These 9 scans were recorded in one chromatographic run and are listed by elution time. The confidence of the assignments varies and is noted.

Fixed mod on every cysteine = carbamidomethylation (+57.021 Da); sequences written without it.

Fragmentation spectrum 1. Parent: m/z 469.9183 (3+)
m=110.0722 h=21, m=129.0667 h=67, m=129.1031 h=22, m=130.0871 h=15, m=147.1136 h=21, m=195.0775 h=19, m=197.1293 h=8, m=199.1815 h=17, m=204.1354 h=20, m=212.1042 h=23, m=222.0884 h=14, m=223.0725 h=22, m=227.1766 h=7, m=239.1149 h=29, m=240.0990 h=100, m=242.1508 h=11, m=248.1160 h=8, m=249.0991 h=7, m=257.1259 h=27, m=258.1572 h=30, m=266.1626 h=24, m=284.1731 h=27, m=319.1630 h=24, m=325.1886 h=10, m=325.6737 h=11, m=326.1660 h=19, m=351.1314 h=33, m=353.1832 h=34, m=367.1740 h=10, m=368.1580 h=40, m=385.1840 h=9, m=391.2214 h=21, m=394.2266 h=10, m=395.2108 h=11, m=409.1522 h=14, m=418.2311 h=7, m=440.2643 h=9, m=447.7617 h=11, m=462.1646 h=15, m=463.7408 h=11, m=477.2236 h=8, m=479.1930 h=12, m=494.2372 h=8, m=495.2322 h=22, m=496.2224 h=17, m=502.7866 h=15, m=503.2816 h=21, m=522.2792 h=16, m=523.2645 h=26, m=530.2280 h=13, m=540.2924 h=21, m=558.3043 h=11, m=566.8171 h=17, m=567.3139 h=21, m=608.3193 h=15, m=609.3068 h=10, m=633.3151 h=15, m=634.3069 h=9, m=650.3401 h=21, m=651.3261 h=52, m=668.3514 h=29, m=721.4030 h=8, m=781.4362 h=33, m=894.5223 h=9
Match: QQQQLIQQQHK via the M+1 peak (0.45); else QQQQ[Deamidated]LIQQQHK (0.20); else QQQQ[Deamidated]LLQQQHK (0.20)
Matched peaks under the best match:
mz,ion
240.0990,b2-NH3
651.3261,y5-NH3
368.1580,b3-NH3
781.4362,y6
668.3514,y5
239.1149,b2-H2O
257.1259,b2
284.1731,y2
523.2645,y4-NH3
266.1626,y2-H2O
495.2322,b4-H2O
129.1031,y1-H2O
110.0722,imm H
540.2924,y4
567.3139,y9-NH3++
391.2214,y6++
503.2816,y8-NH3++
147.1136,y1
326.1660,y5-NH3++
496.2224,b4-NH3
199.1815,int LI-CO
522.2792,y4-H2O
130.0871,y1-NH3
608.3193,b5-H2O
242.1508,int QL
447.7617,y7++
367.1740,b3-H2O
609.3068,b5-NH3
894.5223,y7
385.1840,b3
721.4030,b6-H2O
227.1766,int LI

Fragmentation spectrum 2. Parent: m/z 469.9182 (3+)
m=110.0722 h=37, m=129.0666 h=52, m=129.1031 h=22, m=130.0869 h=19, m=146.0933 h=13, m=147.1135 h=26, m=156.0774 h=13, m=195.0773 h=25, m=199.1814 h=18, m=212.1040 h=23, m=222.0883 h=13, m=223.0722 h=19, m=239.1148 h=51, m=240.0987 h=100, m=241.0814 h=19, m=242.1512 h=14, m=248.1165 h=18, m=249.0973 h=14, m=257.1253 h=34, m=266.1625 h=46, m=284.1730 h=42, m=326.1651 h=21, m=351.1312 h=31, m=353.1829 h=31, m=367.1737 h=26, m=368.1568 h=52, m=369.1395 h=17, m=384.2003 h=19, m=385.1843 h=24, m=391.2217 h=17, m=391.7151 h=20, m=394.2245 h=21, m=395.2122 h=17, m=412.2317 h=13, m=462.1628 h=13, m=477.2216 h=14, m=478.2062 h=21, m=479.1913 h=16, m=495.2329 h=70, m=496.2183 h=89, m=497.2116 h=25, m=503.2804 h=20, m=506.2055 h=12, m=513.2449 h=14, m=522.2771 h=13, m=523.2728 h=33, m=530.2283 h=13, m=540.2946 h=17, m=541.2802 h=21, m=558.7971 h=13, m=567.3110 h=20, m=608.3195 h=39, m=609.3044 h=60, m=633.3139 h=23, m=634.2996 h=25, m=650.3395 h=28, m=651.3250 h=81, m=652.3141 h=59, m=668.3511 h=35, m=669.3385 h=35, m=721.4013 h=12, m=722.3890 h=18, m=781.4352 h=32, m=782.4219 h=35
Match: QQQQLLQ[Deamidated]QQHK (0.50); else QQQQLLQQ[Deamidated]QHK (0.35); else QQQQLLQQQHK via the M+1 peak (0.10)
Matched peaks under the best match:
mz,ion
240.0987,b2-NH3
496.2183,b4-NH3
495.2329,b4-H2O
609.3044,b5-NH3
652.3141,y5-NH3
368.1568,b3-NH3
239.1148,b2-H2O
266.1625,y2-H2O
284.1730,y2
608.3195,b5-H2O
110.0722,imm H
669.3385,y5
782.4219,y6
257.1253,b2
523.2728,y4-NH3
367.1737,b3-H2O
147.1135,y1
385.1843,b3
129.1031,y1-H2O
394.2245,y3-H2O
391.7151,y6++
130.0869,y1-NH3
722.3890,b6-NH3
540.2946,y4
395.2122,y3-NH3
513.2449,b4
242.1512,int QL
522.2771,y4-H2O
412.2317,y3
721.4013,b6-H2O

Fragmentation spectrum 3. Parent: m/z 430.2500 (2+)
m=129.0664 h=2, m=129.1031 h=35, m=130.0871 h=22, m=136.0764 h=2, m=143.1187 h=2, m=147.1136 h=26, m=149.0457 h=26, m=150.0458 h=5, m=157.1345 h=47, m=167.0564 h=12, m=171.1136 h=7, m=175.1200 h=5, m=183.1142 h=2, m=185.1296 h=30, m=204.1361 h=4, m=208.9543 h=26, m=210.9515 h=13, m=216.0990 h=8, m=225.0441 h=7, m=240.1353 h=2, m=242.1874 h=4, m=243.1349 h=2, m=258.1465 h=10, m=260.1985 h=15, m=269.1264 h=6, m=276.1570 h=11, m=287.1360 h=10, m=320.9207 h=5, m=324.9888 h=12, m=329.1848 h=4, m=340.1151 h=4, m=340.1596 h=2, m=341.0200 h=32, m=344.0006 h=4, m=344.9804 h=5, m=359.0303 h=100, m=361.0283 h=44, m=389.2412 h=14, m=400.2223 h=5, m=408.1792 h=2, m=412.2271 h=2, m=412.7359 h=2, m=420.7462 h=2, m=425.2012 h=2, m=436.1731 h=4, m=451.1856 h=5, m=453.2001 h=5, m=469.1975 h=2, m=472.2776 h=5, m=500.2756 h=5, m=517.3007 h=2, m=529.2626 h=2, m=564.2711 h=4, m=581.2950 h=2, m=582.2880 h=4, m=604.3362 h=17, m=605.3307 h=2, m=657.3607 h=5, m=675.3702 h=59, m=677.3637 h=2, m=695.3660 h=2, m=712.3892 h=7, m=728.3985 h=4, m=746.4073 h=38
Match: LAASQIEK (0.99)
Theoretical neutral mass: 858.4811 Da
Bond coverage: 7 of 7
Matched peaks:
mz,ion
675.3702,y6
157.1345,a2
746.4073,y7
129.1031,y1-H2O
185.1296,b2
147.1136,y1
130.0871,y1-NH3
604.3362,y5
389.2412,y3
276.1570,y2
258.1465,y2-H2O
287.1360,int ASQ
269.1264,int ASQ-H2O
500.2756,y4-NH3
400.2223,int ASQI
657.3607,y6-H2O
728.3985,y7-H2O
329.1848,y6-H2O++
517.3007,y4

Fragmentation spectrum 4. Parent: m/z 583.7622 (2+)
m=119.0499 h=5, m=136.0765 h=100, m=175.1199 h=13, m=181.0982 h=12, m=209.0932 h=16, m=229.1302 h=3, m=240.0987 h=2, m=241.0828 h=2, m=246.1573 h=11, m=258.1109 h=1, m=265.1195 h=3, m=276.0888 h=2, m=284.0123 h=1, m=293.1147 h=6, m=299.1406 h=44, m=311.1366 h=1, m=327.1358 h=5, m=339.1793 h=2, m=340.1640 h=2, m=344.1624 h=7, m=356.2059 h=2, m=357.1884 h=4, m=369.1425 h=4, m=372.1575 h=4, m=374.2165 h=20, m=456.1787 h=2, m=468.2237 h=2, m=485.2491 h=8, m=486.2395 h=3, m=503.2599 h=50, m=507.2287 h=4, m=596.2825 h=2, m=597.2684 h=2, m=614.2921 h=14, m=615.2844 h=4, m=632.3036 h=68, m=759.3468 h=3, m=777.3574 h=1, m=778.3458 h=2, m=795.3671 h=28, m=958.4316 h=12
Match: [Gln->pyro-Glu]-QPYYEEQAR (0.99)
Theoretical neutral mass: 1165.5040 Da
Bond coverage: 7 of 8
Matched peaks:
mz,ion
136.0765,imm Y
632.3036,y5
503.2599,y4
299.1406,int YY-CO
795.3671,y6
374.2165,y3
209.0932,b2
614.2921,y5-H2O
175.1199,y1
958.4316,y7
181.0982,a2
246.1573,y2
485.2491,y4-H2O
344.1624,a3
293.1147,int YE
327.1358,int YY
372.1575,b3
357.1884,y3-NH3
229.1302,y2-NH3
265.1195,int YE-CO
356.2059,y3-H2O
456.1787,int YYE
240.0987,int EQ-H2O
778.3458,y6-NH3
777.3574,y6-H2O
258.1109,int EQ

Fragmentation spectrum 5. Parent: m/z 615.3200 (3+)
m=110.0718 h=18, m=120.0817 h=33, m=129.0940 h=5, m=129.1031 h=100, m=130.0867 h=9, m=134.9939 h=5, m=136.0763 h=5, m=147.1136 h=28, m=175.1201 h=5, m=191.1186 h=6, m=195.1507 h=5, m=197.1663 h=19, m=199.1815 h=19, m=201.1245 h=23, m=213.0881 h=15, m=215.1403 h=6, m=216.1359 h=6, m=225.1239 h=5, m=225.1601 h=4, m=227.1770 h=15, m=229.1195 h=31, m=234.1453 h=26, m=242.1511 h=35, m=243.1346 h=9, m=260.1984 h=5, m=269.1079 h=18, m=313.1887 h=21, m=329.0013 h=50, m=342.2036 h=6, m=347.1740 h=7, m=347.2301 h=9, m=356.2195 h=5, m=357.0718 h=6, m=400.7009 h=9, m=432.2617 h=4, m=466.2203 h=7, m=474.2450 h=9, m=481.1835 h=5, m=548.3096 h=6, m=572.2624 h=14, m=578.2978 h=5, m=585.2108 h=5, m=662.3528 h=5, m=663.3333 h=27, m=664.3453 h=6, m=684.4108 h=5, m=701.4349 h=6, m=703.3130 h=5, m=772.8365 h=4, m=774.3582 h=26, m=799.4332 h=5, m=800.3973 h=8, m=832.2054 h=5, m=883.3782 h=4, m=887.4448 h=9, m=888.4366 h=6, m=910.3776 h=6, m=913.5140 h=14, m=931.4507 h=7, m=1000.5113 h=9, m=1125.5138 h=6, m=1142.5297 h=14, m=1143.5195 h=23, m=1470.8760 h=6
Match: KILQAFPDMHN[Deamidated]SNISK (0.90); else KILQAFPDMHNSN[Deamidated]ISK (0.10)
The doubt is over which residue is modified.
Theoretical neutral mass: 1842.9298 Da
Bond coverage: 8 of 15
Matched peaks under the best match:
mz,ion
129.1031,y1-H2O
120.0817,imm F
147.1136,y1
663.3333,y6
234.1453,y2
1143.5195,y10
313.1887,int LQA
110.0718,imm H
913.5140,b8
572.2624,y10++
130.0867,y1-NH3
347.2301,y3
400.7009,y7++
800.3973,y7
466.2203,y8++
347.1740,int QAF
548.3096,y5
701.4349,b6
216.1359,y2-H2O
1125.5138,y10-H2O
684.4108,b6-NH3
225.1601,b2-NH3

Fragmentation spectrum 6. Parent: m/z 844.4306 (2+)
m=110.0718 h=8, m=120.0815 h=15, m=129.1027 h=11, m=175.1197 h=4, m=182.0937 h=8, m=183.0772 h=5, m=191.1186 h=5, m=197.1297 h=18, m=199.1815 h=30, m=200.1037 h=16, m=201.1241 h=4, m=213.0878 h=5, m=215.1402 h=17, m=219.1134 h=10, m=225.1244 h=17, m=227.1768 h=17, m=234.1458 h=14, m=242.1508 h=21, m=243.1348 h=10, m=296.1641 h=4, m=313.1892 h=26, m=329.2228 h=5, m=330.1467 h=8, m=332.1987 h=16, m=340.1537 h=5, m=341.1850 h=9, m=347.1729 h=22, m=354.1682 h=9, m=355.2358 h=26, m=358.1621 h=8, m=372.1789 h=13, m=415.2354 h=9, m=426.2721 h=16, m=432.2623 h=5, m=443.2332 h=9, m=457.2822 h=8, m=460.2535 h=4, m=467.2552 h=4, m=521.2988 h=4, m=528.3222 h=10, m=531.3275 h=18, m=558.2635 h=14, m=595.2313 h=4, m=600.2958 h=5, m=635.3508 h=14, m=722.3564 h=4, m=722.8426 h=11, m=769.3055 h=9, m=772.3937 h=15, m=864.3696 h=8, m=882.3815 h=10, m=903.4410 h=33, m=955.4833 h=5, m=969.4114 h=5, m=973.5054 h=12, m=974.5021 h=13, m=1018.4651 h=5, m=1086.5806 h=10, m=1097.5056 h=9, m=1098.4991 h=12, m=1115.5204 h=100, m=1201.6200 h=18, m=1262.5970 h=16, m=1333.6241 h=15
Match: ILQAFPDMHNSSISK (0.99)
Theoretical neutral mass: 1686.8399 Da
Bond coverage: 9 of 14
Protein: Transcription factor SOX-13 (SOX13, Q9UN79)
Matched peaks:
mz,ion
1115.5204,y10
903.4410,y8
199.1815,a2
313.1892,int LQA
355.2358,b3
347.1729,int QAF
242.1508,int LQ
227.1768,b2
426.2721,b4
1262.5970,y11
200.1037,int QA
1333.6241,y12
772.3937,y7
120.0815,imm F
234.1458,y2
558.2635,y10++
1098.4991,y10-NH3
129.1027,y1-H2O
219.1134,int AF
1097.5056,y10-H2O
110.0718,imm H
191.1186,int AF-CO
1018.4651,y9
329.2228,y3-H2O
213.0878,int PD
201.1241,int SI
595.2313,int PDMHN
521.2988,y5

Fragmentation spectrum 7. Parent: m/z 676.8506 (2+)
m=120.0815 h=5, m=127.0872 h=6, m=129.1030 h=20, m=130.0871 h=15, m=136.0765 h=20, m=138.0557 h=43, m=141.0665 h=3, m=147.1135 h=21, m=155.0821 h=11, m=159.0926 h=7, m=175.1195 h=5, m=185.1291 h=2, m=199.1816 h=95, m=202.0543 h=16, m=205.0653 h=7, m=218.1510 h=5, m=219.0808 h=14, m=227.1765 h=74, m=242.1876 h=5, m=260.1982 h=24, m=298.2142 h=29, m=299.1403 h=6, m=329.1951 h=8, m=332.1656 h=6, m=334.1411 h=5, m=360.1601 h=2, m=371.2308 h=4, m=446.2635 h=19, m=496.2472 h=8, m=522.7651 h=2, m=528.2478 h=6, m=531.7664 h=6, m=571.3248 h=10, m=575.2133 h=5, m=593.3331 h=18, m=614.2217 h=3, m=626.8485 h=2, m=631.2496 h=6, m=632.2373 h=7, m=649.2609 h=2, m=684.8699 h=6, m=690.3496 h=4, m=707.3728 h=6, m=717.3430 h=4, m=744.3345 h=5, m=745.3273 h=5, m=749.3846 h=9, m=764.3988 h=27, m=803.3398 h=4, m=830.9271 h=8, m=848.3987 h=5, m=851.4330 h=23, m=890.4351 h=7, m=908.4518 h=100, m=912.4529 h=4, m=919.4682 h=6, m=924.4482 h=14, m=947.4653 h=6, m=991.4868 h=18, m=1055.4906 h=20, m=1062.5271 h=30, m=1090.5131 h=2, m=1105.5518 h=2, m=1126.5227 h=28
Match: LLAM[Oxidation]GSGNFGEIK (0.99)
Theoretical neutral mass: 1351.6806 Da
Bond coverage: 10 of 12
Protein: Transcription factor SOX-5 (SOX5, P35711)
Matched peaks:
mz,ion
908.4518,y9
199.1816,a2
227.1765,b2
1062.5271,y11-CH4SO
298.2142,b3
1126.5227,y11
764.3988,y7
260.1982,y2
851.4330,y8
147.1135,y1
129.1030,y1-H2O
1055.4906,y10
446.2635,y4
593.3331,y5
991.4868,y10-CH4SO
130.0871,y1-NH3
219.0808,int AM[Oxidation]
496.2472,y10-CH4SO++
890.4351,y9-H2O
205.0653,int M[Oxidation]G
332.1656,int LAM[Oxidation]
528.2478,y10++
707.3728,y6
334.1411,int FGE
120.0815,imm F
242.1876,y2-H2O
371.2308,y3-H2O
690.3496,y6-NH3
185.1291,int LA

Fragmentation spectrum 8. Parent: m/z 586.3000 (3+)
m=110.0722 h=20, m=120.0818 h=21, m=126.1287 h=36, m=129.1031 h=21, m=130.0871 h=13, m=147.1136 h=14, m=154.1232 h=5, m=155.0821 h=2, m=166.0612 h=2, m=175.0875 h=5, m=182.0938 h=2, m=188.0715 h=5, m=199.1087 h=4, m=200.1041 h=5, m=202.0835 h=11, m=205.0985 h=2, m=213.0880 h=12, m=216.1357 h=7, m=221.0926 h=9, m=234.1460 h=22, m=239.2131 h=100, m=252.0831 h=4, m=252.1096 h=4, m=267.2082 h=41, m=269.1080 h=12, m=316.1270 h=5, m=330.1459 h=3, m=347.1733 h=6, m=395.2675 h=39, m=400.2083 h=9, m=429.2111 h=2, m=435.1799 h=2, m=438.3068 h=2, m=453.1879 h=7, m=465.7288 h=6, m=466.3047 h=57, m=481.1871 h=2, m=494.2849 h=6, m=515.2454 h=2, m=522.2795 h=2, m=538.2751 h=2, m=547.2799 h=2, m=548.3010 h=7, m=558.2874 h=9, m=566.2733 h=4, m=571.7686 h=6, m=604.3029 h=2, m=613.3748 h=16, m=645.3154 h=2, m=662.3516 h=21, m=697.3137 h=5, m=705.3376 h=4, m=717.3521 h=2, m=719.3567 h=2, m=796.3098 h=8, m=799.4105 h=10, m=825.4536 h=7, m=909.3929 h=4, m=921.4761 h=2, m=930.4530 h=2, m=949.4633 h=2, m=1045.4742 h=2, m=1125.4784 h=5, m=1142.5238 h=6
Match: [Acetyl]-ILQAFPDMHNSNISK (0.90)
Theoretical neutral mass: 1755.8614 Da
Bond coverage: 8 of 14
Matched peaks:
mz,ion
234.1460,y2
120.0818,imm F
662.3516,y6
129.1031,y1-H2O
110.0722,imm H
147.1136,y1
130.0871,y1-NH3
799.4105,y7
400.2083,y7++
216.1357,y2-H2O
548.3010,y5
453.1879,int HNSN
571.7686,y10++
465.7288,y8++
1142.5238,y10
347.1733,int QAF
316.1270,int NSN
697.3137,b12-NH3++
481.1871,int PDMH
930.4530,y8
429.2111,int NSNI
1045.4742,y9

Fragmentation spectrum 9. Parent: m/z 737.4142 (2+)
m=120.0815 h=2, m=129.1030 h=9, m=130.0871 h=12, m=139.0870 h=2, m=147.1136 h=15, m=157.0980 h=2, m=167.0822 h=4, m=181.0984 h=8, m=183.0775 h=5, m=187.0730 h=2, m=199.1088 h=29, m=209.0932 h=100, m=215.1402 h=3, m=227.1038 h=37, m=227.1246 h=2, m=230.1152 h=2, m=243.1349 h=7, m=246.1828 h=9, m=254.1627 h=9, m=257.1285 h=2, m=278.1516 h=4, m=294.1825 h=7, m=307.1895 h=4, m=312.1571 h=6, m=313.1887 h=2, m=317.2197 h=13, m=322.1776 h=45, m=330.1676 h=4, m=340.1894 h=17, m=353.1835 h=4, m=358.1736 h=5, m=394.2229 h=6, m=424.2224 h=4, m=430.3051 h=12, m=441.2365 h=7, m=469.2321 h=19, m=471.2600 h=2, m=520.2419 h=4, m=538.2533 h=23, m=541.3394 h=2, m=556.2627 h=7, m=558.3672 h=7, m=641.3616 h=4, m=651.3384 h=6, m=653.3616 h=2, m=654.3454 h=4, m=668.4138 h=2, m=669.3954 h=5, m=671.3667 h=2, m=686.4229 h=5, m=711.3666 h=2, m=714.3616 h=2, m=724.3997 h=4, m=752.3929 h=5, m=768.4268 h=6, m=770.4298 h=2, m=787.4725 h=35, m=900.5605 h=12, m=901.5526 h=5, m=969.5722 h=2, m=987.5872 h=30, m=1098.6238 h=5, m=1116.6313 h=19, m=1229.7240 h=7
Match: [Acetyl]-TTLESLTQQLAVK (0.99)
Theoretical neutral mass: 1472.8086 Da
Bond coverage: 11 of 12
Protein: Transcription factor SOX-5 (SOX5, P35711)
Matched peaks:
mz,ion
227.1038,b2-H2O
787.4725,y7
987.5872,y9
469.2321,b4-H2O
1116.6313,y10
340.1894,b3-H2O
147.1136,y1
317.2197,y3
900.5605,y8
430.3051,y4
130.0871,y1-NH3
129.1030,y1-H2O
246.1828,y2
556.2627,b5-H2O
243.1349,int LE
558.3672,y5
1229.7240,y11
312.1571,int LES-H2O
1098.6238,y10-H2O
686.4229,y6
358.1736,int TQQ
669.3954,y6-NH3
330.1676,int LES
215.1402,int TL
313.1887,int QLA
257.1285,int QQ
969.5722,y9-H2O
230.1152,int TQ
541.3394,y5-NH3
471.2600,int LTQQ

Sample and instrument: Sample species: Homo sapiens. Protease used: trypsin. MS/MS fragmentation: HCD.